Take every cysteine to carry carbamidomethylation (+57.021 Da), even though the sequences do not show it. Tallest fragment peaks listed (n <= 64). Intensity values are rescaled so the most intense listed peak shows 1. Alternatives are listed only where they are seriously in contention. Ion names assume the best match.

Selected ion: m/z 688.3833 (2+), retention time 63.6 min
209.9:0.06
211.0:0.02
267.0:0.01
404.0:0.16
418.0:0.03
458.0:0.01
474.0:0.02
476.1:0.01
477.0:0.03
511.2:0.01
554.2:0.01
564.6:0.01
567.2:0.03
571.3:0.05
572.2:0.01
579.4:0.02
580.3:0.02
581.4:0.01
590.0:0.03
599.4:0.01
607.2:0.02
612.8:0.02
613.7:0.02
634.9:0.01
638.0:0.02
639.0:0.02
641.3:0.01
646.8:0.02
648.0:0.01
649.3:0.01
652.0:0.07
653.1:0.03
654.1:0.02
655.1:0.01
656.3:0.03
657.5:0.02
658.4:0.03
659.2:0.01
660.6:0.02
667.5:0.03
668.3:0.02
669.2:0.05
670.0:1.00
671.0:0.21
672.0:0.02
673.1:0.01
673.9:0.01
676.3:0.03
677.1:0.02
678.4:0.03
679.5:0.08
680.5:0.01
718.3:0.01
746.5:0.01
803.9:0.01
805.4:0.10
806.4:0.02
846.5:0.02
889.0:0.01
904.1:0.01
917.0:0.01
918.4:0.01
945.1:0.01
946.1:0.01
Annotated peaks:
- 658.4: y6
- 567.2: y10++
- 805.4: y7 or b7
- 679.5: parent-H2O++
- 659.2: y6 13C
Top hit: IETNIFSPVLSR
Estimated probability: 0.90
Mods: none
Formula: C62H102N16O19
Calculated mass: 1374.7507 Da
Precursor error: +1.0 ppm
Intensity explained: 9%
Cleavages seen: 2 of 11
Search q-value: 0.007
Measured neutral mass: 1374.752 Da

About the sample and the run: Peptides were generated by digestion with trypsin. Note that fragmentation was by CID. Fragment tolerance: 0.5 m/z.